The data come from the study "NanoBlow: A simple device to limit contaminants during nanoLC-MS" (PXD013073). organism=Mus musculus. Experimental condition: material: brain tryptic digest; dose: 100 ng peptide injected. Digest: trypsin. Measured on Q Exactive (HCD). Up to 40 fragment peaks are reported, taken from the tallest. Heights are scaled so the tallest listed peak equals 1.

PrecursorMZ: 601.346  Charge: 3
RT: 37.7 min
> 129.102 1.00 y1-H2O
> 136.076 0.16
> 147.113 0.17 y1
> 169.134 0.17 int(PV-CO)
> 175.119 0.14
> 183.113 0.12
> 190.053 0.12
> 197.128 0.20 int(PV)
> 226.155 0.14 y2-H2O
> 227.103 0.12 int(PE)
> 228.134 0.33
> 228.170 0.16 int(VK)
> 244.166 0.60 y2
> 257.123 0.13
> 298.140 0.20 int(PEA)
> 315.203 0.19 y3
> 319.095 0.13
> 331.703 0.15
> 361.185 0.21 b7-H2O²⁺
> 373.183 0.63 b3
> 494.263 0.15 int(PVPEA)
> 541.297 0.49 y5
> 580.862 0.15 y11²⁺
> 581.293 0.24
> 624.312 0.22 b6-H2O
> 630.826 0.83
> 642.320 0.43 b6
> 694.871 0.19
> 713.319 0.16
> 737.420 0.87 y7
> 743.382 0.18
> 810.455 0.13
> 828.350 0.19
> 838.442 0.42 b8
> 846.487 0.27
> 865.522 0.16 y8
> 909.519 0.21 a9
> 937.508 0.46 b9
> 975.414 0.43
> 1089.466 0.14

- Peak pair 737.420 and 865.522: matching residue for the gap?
  Difference 128.102, in line with lysine (K) (residue mass 128.095).

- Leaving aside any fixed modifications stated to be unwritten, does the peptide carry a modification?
  No modifications to list.

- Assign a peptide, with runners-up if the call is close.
  RTDPATPVVKPVPEAPK
Posterior probability: 0.99
Could also be: none